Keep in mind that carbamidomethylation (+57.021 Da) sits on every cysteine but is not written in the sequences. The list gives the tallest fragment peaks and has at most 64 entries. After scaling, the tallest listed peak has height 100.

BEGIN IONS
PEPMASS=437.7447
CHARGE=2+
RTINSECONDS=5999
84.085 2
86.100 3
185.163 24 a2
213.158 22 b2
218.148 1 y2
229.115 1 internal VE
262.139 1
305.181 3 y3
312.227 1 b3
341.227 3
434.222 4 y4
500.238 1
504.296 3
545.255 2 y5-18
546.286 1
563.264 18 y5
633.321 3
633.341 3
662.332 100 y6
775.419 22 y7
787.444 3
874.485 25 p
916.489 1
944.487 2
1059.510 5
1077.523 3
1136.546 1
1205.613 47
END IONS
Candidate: VLVEESAK
Chance of being right: 0.99
PTMs: none | Chemical formula: C38H67N9O14 | Error: -6.7 ppm | Share of listed intensity explained: 74% | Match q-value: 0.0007 | Source protein: Phosphogluconate dehydratase (edd, P56111) | Position in protein: 256-263 | Organism: Helicobacter pylori | Order not fixed by the main ion series: A7-K8

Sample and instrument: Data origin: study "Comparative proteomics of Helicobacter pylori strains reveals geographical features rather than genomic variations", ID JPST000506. Recorded for this sample: organism: Helicobacter pylori. Digestion enzyme: trypsin.